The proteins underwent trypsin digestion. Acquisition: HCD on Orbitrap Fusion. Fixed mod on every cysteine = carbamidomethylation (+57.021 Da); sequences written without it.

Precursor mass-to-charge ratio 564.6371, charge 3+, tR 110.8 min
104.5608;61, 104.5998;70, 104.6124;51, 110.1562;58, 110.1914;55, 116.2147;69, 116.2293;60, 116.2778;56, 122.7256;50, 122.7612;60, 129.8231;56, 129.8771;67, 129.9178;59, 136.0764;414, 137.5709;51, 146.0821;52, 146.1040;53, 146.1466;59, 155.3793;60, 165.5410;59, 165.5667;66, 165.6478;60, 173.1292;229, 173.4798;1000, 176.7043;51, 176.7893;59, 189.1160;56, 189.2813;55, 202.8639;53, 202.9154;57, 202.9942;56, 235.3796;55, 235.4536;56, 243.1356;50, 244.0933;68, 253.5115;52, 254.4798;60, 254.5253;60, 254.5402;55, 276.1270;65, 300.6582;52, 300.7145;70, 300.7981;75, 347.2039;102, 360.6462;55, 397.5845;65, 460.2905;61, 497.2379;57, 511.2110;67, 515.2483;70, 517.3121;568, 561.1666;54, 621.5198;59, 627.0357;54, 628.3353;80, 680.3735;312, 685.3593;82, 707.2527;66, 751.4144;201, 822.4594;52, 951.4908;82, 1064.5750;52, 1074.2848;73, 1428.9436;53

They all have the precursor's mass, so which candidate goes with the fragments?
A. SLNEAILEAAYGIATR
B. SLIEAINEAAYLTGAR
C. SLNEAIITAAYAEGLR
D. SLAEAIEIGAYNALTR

The peptide is SLNEAILEAAYGIATR (A).

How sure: 0.99
Peak assignments:
mz,ion
517.3121,y5
136.0764,imm Y
680.3735,y6
173.1292,a2
751.4144,y7
347.2039,y3
951.4908,y9
628.3353,b6
515.2483,b5
460.2905,y4
497.2379,b5-H2O
822.4594,y8
1064.5750,y10